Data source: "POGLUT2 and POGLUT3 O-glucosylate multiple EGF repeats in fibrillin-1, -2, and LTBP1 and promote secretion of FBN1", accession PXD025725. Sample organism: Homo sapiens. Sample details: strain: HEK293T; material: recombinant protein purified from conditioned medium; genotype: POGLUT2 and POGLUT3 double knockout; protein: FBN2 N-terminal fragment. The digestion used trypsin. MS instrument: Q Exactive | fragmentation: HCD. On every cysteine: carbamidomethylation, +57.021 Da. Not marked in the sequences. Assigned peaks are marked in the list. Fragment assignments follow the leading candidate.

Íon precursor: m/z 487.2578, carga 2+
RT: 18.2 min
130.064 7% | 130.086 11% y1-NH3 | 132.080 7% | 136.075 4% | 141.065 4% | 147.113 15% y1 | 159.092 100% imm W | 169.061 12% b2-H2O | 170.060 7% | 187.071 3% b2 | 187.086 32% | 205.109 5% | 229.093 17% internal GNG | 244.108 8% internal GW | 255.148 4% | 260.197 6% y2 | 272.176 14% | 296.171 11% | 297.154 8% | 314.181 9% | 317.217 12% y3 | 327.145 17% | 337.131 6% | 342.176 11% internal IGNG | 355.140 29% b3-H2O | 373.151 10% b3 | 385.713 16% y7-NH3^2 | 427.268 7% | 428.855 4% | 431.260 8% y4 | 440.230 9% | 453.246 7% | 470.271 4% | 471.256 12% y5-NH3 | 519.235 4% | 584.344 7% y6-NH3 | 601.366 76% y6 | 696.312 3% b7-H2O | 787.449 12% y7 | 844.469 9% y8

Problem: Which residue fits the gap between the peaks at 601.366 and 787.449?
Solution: The spacing of 186.083 matches tryptophan (W), whose residue mass is 186.079.

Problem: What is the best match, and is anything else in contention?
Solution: EGWIGNGIK
Posterior probability: 0.99